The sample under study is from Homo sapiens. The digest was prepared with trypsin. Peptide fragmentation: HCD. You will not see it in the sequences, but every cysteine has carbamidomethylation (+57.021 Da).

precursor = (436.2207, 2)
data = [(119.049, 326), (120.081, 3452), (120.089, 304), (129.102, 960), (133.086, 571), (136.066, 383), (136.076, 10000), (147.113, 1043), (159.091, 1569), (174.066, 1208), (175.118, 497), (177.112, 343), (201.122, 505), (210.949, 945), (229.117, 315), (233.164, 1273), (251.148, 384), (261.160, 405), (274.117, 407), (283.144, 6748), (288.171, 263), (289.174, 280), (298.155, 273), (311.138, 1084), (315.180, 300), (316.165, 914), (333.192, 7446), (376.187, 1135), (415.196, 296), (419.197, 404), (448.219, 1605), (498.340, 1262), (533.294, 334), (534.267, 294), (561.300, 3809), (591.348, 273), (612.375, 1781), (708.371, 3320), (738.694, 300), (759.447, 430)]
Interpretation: YFIDWK, 0.99
Mods: none | Calculated mass: 870.4276 Da | Intensity explained: 80% | Backbone bonds with an ion: 5 of 5 | Species: Homo sapiens | Order not shown by the fragments: none
Marked peaks:
120.081  Imm-F
129.102  y1-H2O
136.076  Imm-Y
147.113  y1
159.091  Imm-W
201.122  int(ID-CO)
229.117  int(ID)
233.164  int(FI-CO)
261.160  int(FI)
283.144  a2
311.138  b2
315.180  y2-H2O
316.165  y2-NH3
333.192  y2
376.187  int(FID)
415.196  int(IDW)
448.219  y3
561.300  y4
708.371  y5